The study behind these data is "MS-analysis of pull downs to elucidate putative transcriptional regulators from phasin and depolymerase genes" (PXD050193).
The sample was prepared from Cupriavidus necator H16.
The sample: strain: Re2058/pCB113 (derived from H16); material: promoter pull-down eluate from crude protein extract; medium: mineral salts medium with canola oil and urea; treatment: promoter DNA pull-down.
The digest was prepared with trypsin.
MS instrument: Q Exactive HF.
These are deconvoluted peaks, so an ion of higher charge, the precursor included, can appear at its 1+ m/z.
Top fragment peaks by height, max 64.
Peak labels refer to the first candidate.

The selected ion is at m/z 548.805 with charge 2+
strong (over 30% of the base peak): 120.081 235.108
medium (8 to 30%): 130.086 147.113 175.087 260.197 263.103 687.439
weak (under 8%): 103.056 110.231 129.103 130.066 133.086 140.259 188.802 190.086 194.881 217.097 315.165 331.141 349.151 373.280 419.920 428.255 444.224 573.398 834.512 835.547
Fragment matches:
mz,ion
120.08,Imm-F
129.10,y1-H2O
130.09,y1-NH3
147.11,y1
235.11,a2
260.20,y2
263.10,b2
315.17,NSL internal
331.14,FNS-H2O internal
349.15,FNS internal
373.28,y3
573.40,y5
687.44,y6
834.51,y7
Putative IDs:
1. DFFNSLLLK, near certain
PTMs: none | Formula: C53H81N11O14 | Share of listed intensity explained: 82% | Protein: NADH-quinone oxidoreductase subunit I (nuoI, Q0KCS2) | Residues: 7-15 | Observed mass: 1095.595 Da